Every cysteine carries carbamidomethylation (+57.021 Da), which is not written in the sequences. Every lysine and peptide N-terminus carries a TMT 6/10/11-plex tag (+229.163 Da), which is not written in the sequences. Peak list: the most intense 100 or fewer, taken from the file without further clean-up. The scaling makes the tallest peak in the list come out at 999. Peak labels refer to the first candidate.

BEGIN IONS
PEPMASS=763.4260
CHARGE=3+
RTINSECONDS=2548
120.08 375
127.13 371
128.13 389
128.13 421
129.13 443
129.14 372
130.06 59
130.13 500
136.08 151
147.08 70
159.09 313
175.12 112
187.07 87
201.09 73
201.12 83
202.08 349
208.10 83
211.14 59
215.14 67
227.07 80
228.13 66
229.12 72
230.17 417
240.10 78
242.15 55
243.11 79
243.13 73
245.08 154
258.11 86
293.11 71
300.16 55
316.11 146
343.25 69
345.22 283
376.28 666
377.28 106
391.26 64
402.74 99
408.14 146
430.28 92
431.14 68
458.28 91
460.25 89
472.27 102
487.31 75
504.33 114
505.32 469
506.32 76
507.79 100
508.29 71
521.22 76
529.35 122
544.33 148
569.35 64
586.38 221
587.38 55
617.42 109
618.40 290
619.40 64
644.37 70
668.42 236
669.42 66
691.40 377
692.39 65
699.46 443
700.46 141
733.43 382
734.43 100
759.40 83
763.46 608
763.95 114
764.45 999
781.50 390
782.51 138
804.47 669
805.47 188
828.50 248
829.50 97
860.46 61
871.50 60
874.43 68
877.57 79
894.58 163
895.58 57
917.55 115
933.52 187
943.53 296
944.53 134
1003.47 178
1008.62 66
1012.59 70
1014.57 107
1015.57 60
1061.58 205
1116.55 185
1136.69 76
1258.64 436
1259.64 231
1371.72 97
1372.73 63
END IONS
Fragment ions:
tag reporter: 127.13
tag reporter: 128.13
tag reporter: 128.13
tag reporter: 129.13
tag reporter: 129.14
tag reporter: 130.13
cleaved tag: 230.17
GIE internal: 300.16
EDA internal: 316.11
b1: 343.25
y1: 376.28
y1 isotope: 377.28
b2: 430.28
DAED internal: 431.14
y2-H2O: 487.31
y2: 505.32
y2 isotope: 506.32
b3: 529.35
b4: 586.38
b4 isotope: 587.38
y3: 618.40
y3 isotope: 619.40
b5: 699.46
b5 isotope: 700.46
y4: 733.43
y4 isotope: 734.43
y5: 804.47
y5 isotope: 805.47
b6: 828.50
b6 isotope: 829.50
y6: 917.55
b7: 943.53
b7 isotope: 944.53
b8: 1014.57
b8 isotope: 1015.57
b10: 1258.64
b10 isotope: 1259.64
b11: 1371.72
b11 isotope: 1372.73
Proposed sequence: LSVGIEDAEDLIADLEK, probability 0.99
PTMs: only the fixed ones; Formula: C95[13C]8H172N20[15N]2O35; Calculated mass: 2287.2565 Da; Error: -0.1 ppm; Share of listed intensity explained: 51%; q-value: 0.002; Measured neutral mass: 2287.256 Da; Order not shown by the fragments: E9-D10

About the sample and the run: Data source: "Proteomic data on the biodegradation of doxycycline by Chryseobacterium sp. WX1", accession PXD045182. In terms of species, the sample is from Chryseobacterium sp. P567. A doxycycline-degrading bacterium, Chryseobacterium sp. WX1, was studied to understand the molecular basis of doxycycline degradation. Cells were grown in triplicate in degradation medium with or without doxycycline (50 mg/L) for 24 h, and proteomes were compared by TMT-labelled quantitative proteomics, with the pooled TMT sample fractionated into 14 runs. enzyme=trypsin. MS/MS on Orbitrap Exploris 480, fragmentation by HCD.